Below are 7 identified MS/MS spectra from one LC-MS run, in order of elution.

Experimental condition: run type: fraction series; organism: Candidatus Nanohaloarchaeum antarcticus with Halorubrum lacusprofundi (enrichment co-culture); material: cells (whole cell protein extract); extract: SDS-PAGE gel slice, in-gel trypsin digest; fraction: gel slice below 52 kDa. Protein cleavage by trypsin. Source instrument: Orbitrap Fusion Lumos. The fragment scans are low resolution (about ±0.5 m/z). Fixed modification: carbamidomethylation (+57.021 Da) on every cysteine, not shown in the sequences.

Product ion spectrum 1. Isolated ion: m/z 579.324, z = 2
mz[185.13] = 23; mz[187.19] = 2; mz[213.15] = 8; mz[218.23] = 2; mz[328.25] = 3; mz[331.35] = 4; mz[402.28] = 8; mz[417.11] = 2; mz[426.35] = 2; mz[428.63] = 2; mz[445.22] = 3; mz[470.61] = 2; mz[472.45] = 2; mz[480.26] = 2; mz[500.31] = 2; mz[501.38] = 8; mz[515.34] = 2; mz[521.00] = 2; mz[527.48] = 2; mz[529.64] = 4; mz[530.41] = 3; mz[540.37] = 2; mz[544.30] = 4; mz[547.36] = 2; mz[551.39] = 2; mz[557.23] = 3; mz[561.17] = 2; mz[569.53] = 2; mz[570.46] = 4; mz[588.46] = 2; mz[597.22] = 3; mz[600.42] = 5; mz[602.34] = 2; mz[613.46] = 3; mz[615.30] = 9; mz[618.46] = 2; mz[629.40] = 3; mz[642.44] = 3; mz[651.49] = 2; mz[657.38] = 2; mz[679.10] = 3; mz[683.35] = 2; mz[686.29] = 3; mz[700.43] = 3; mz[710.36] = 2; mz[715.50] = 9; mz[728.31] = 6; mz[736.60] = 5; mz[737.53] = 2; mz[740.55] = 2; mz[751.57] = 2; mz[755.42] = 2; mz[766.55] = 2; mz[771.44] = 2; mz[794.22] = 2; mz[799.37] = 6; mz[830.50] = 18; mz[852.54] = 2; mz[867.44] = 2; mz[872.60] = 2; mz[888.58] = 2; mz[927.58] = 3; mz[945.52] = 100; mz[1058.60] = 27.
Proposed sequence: VLDDDVVALAK, probability 0.99
Fragment ions:
mz,ion
218.23,y2+
331.35,y3+
402.28,y4+
501.38,y5+
600.42,y6+
715.50,y7+
830.50,y8+
945.52,y9+
1058.60,y10+
213.15,b2+
328.25,b3+
657.38,b6+
927.58,y9-H2O+
185.13,a2+
570.46,parent-H2O++

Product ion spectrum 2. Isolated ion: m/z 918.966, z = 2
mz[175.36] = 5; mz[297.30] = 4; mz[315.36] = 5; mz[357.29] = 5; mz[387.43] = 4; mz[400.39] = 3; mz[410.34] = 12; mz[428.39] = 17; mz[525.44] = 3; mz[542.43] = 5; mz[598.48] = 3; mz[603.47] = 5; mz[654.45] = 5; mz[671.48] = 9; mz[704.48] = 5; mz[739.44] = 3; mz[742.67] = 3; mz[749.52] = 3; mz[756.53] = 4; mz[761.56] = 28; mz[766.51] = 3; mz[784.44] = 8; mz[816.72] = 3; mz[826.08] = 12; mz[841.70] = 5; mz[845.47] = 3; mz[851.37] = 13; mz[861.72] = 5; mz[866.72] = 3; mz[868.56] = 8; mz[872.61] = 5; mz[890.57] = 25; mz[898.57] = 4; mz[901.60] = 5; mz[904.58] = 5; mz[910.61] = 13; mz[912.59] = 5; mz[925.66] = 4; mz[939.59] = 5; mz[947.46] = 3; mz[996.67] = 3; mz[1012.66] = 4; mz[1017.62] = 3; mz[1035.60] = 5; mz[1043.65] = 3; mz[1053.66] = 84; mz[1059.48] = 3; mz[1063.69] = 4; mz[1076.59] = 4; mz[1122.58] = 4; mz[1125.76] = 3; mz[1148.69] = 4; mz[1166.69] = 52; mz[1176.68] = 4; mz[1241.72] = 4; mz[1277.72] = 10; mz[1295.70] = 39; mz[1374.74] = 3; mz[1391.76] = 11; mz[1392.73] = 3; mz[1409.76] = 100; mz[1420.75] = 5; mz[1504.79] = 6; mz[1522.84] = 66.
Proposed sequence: DAKLNEIYEGTSEVLR, probability 0.90
Fragment ions:
mz,ion
175.36,y1+
387.43,y3+
603.47,y5+
704.48,y6+
761.56,y7+
890.57,y8+
1053.66,y9+
1166.69,y10+
1295.70,y11+
1409.76,y12+
1522.84,y13+
826.08,y14++
861.72,y15++
315.36,b3+
428.39,b4+
542.43,b5+
671.48,b6+
784.44,b7+
947.46,b8+
1076.59,b9+
872.61,y8-H2O+
1035.60,y9-H2O+
1148.69,y10-H2O+
1277.72,y11-H2O+
1391.76,y12-H2O+
1504.79,y13-H2O+
297.30,b3-H2O+
410.34,b4-H2O+
525.44,b5-NH3+
654.45,b6-NH3+
766.51,b7-H2O+
400.39,a4+
756.53,a7+

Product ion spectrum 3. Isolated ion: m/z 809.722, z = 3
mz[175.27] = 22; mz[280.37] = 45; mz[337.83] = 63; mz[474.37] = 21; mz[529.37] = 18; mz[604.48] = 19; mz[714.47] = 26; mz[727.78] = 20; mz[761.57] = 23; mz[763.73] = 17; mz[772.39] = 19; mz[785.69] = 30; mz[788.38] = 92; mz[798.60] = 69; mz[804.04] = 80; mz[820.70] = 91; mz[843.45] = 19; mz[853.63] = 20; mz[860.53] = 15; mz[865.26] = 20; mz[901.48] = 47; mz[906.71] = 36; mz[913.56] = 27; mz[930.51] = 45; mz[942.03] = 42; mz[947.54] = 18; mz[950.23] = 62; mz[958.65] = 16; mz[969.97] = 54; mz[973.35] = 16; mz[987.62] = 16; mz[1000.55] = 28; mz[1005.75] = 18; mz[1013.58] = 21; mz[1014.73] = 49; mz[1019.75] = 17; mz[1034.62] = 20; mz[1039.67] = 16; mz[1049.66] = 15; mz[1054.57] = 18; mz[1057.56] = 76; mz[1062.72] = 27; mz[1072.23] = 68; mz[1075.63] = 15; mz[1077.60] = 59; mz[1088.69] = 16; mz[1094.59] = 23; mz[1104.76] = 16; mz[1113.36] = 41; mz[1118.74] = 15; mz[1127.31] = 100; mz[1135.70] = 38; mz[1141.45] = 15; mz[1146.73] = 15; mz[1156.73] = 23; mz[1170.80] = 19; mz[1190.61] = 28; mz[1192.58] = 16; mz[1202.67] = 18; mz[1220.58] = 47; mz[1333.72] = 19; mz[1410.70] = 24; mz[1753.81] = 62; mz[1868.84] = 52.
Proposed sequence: GARDESGDIVGYLFSADDRVER, probability 0.99
Fragment ions:
mz,ion
175.27,y1+
280.37,y4++
860.53,y7+
947.54,y8+
474.37,y8++
1094.59,y9+
604.48,y10++
714.47,y12++
820.70,y14++
906.71,y16++
950.23,y17++
1014.73,y18++
1072.23,y19++
788.38,b8+
901.48,b9+
1000.55,b10+
1057.56,b11+
1220.58,b12+
1333.72,b13+
1753.81,b17+
1868.84,b18+
1062.72,b20++
1127.31,b21++
772.39,y6-NH3+
843.45,y7-NH3+
930.51,y8-NH3+
1077.60,y9-NH3+
1190.61,y10-NH3+
1410.70,y12-NH3+
1005.75,y18-H2O++
1202.67,b12-H2O+
529.37,b5+ or b11++
804.04,parent-H2O+++

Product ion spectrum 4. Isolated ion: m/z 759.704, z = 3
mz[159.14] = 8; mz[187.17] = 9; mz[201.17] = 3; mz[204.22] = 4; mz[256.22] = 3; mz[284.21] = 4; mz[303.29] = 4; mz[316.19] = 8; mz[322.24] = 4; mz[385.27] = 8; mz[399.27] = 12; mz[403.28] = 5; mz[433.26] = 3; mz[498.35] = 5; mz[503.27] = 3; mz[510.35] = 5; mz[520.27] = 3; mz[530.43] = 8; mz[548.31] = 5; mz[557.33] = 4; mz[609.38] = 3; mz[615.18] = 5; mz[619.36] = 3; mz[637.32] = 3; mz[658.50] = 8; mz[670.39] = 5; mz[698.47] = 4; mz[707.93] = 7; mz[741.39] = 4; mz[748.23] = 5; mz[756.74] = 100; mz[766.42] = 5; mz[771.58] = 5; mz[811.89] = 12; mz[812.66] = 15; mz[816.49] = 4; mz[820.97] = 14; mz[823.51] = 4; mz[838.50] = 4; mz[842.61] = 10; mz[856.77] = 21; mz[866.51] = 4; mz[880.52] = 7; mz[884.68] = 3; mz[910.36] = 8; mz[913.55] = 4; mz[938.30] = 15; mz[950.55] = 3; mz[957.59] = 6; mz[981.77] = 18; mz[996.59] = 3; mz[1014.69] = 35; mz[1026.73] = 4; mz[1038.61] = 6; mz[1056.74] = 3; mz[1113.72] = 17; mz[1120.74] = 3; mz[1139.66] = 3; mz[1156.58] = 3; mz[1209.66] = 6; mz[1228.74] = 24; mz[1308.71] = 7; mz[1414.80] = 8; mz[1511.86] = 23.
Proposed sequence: DAESYAEPWDVGDALKGGIVGK, probability 0.99
Fragment ions:
mz,ion
204.22,y2+
303.29,y3+
530.43,y6+
658.50,y7+
771.58,y8+
842.61,y9+
957.59,y10+
1014.69,y11+
1113.72,y12+
557.33,y12++
1228.74,y13+
615.18,y13++
1414.80,y14+
707.93,y14++
1511.86,y15+
756.74,y15++
820.97,y16++
856.77,y17++
938.30,y18++
981.77,y19++
187.17,b2+
316.19,b3+
403.28,b4+
637.32,b6+
766.42,b7+
399.27,y4-NH3+
996.59,y11-H2O+
385.27,b4-H2O+
619.36,b6-H2O+

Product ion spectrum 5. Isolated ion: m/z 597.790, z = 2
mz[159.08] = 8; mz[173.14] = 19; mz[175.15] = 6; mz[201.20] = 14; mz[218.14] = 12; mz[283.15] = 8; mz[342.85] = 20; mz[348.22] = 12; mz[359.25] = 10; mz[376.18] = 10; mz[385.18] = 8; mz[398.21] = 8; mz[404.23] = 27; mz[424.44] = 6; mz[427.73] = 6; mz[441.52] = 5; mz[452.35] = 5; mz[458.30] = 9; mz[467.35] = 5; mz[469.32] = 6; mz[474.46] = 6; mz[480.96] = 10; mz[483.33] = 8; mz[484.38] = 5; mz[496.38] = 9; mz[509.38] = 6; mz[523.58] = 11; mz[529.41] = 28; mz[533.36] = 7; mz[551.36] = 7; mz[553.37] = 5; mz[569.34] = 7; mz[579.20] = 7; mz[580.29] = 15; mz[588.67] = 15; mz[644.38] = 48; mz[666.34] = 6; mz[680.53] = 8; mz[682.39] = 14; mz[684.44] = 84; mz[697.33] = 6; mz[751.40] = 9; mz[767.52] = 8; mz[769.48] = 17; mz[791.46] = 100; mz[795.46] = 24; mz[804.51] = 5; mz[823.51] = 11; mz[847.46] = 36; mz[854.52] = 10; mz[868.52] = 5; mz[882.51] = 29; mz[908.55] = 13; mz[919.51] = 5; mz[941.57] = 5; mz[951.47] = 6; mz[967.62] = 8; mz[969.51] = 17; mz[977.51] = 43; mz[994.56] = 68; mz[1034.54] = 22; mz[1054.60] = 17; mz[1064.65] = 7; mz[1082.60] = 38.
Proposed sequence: CGWFDAVALR, probability 0.99
Fragment ions:
mz,ion
175.15,y1+
359.25,y3+
458.30,y4+
529.41,y5+
644.38,y6+
791.46,y7+
977.51,y8+
1034.54,y9+
218.14,b2+
404.23,b3+
551.36,b4+
666.34,b5+
533.36,b4-H2O+
376.18,a3+
588.67,parent-H2O++
159.08,W immonium

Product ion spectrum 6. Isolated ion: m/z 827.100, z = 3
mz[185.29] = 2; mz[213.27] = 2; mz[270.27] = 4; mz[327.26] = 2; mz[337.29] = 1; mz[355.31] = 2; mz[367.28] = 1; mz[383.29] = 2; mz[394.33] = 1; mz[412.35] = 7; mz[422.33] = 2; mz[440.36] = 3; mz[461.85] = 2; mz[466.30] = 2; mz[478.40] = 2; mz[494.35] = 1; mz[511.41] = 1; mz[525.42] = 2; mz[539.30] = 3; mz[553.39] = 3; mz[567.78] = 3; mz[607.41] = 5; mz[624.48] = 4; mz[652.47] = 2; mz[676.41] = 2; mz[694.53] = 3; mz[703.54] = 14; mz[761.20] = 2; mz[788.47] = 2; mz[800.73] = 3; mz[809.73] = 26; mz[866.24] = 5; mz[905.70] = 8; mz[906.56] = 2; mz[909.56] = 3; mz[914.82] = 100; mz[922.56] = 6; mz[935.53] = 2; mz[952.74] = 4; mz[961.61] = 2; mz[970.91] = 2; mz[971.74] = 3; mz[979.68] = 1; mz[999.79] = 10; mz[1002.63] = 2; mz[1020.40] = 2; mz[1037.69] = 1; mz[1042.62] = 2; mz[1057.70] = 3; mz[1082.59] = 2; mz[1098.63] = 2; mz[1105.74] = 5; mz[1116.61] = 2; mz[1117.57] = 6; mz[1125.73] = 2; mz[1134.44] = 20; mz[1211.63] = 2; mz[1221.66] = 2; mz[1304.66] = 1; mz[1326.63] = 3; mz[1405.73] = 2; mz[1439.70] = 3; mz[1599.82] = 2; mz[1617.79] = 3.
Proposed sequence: VLGPDGIPLPDATVPDLSDERFR, probability 0.99
Fragment ions:
mz,ion
478.40,y3+
607.41,y4+
922.56,y7+
461.85,y7++
567.78,y9++
1405.73,y12+
703.54,y12++
1617.79,y14+
809.73,y14++
866.24,y15++
914.82,y16++
999.79,y18++
1105.74,y20++
1134.44,y21++
213.27,b2+
270.27,b3+
367.28,b4+
539.30,b6+
652.47,b7+
1117.57,y9-NH3+
694.53,y12-H2O++
1599.82,y14-H2O+
185.29,a2+

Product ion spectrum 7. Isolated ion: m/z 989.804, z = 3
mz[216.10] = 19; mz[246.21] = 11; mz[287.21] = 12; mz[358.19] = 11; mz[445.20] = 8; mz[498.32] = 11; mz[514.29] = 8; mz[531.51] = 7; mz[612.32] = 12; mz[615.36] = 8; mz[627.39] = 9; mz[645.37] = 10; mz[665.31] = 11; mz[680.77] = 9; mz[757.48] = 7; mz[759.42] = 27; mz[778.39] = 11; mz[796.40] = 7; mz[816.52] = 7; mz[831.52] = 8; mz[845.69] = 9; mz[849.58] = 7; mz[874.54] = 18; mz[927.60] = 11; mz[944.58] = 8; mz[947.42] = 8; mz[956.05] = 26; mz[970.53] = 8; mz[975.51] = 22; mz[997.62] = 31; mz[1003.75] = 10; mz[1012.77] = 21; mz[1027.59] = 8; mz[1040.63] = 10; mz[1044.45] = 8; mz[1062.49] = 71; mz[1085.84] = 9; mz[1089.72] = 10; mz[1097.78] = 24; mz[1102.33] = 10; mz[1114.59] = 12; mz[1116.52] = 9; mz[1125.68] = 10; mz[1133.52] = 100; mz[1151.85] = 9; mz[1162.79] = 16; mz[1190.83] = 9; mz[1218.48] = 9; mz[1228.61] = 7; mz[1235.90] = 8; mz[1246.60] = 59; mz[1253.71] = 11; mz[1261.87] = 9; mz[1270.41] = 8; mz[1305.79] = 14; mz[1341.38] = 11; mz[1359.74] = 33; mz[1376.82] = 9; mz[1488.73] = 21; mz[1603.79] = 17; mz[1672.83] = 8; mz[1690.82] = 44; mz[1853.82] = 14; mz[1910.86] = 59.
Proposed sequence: NTAASSLEGIIGYSDELLASTDFNHDAR, probability 0.99
Fragment ions:
mz,ion
246.21,y2+
498.32,y4+
612.32,y5+
759.42,y6+
874.54,y7+
975.51,y8+
1062.49,y9+
1133.52,y10+
1246.60,y11+
1359.74,y12+
1488.73,y13+
1603.79,y14+
1690.82,y15+
1853.82,y16+
927.60,y16++
1910.86,y17+
956.05,y17++
1012.77,y18++
1097.78,y20++
1218.48,y22++
1305.79,y24++
1341.38,y25++
1376.82,y26++
216.10,b2+
287.21,b3+
358.19,b4+
445.20,b5+
645.37,b7+
831.52,b9+
1114.59,b12+
1235.90,b24++
1044.45,y9-H2O+
1116.52,y10-NH3+
1228.61,y11-H2O+
1672.83,y15-H2O+
514.29,b6-H2O+
627.39,b7-H2O+
757.48,b8-NH3+
1040.63,b11-NH3+
947.42,y17-NH3++ or y17-H2O++